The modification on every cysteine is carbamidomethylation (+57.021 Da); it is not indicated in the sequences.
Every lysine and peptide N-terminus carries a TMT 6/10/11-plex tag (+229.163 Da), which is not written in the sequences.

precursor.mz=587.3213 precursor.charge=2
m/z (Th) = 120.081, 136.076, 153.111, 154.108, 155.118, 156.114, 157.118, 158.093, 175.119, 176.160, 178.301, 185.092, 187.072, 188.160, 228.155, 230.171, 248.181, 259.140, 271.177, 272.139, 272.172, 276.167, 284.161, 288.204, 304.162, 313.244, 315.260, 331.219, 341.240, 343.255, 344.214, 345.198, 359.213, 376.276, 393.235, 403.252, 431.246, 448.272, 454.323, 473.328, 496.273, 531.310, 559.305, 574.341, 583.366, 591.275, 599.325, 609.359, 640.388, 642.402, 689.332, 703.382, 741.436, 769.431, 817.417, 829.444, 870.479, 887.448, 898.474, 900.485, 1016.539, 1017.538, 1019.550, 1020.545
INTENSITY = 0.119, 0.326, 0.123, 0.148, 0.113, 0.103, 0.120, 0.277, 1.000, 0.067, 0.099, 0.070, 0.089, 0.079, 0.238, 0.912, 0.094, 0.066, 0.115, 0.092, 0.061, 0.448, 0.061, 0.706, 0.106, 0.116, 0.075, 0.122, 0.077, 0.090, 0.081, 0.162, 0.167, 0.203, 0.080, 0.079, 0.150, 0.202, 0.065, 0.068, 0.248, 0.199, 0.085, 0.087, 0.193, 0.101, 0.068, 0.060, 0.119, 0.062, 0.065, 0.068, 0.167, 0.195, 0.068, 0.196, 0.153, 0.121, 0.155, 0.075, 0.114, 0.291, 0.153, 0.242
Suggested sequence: DPVSIEER
P(correct): 0.95
PTMs: only the fixed ones | Molecular formula: C47[13C]4H85N12[15N]O18 | Monoisotopic mass: 1172.6240 Da | Mass error: +3.4 ppm | Explained intensity: 28% | Protein: Eukaryotic translation initiation factor 3 subunit B (Eif3b, Q8JZQ9) | Neutral mass: 1172.628 Da | Residues whose order the peaks leave open: P2-I5
What each peak is: 175.119 -> y(1) | 304.162 -> y(2) | 829.444 -> y(7) | 345.198 -> b(1) | 741.436 -> b(5) | 870.479 -> b(6) | 158.093 -> y(1)-NH3 | 230.171 -> whole tag

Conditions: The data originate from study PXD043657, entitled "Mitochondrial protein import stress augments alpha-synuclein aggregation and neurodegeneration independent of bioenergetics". The specimen is from Mus musculus. Recorded for this sample: material: spinal cord, Triton X-100 insoluble fraction; extract: 0.5% Triton X-100 insoluble fraction. The proteins were cleaved with trypsin. Instrument for these spectra: Orbitrap Fusion Lumos.